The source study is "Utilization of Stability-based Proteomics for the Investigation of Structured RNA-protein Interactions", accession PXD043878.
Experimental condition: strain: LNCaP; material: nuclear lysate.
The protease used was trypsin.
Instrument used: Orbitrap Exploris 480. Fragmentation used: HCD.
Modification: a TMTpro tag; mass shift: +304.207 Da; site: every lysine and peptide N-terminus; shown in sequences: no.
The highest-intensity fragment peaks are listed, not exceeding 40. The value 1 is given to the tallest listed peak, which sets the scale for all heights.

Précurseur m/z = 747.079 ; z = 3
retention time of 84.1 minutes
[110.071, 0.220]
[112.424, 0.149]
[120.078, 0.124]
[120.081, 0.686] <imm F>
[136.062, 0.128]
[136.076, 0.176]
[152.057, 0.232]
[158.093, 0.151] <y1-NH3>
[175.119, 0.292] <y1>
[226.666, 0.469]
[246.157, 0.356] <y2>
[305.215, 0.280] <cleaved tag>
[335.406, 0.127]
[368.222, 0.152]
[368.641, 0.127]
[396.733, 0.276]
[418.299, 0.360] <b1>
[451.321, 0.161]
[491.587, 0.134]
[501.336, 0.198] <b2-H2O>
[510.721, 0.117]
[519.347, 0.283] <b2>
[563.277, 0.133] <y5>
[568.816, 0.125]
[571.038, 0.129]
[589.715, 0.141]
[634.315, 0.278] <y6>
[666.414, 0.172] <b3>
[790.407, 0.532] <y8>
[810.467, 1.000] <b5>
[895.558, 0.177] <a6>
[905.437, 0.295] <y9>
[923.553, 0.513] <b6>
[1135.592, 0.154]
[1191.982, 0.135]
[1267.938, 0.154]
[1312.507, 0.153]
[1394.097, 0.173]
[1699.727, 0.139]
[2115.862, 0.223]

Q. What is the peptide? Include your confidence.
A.
#1 LTFSGLLNALDGVASTEAR | 0.99

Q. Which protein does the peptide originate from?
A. Mitochondrial chaperone BCS1 (BCS1L, Q9Y276), residues 307 to 325.